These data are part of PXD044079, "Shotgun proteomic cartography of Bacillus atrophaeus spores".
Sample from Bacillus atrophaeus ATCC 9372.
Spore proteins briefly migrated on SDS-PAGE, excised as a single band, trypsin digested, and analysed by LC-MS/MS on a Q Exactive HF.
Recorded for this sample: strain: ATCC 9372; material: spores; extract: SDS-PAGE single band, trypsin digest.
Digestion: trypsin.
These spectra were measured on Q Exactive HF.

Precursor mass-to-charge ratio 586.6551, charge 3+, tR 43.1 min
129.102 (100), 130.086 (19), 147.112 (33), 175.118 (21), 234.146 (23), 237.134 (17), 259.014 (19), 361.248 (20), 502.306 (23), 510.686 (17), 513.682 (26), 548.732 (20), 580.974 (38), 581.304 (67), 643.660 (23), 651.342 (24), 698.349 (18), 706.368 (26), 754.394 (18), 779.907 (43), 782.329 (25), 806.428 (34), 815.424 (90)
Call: KADQNGGIRLETQLSK
Posterior probability: 90%
Alternatives: none
PTMs: none
Formula: C73H128N24O26
Monoisotopic mass: 1756.9432 Da
Precursor error: +0.2 ppm
Backbone bonds with an ion: 5 of 15
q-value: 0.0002
Protein: Acyl-CoA dehydrogenase (BATR1942_02810, A0ABM5LUK9)
Protein positions: 414-429
Organism: Bacillus atrophaeus
Neutral mass: 1756.943 Da
Interpreted peaks:
- 129.102: y(1)-H2O
- 130.086: y(1)-NH3
- 147.112: y(1)
- 234.146: y(2)
- 580.974: precursor-NH3 3+
- 581.304: precursor-NH3 3+ isotope
- 706.368: b(13) 2+
- 754.394: b(14)-NH3 2+
- 779.907: y(14) 2+
- 806.428: b(15) 2+
- 815.424: y(15) 2+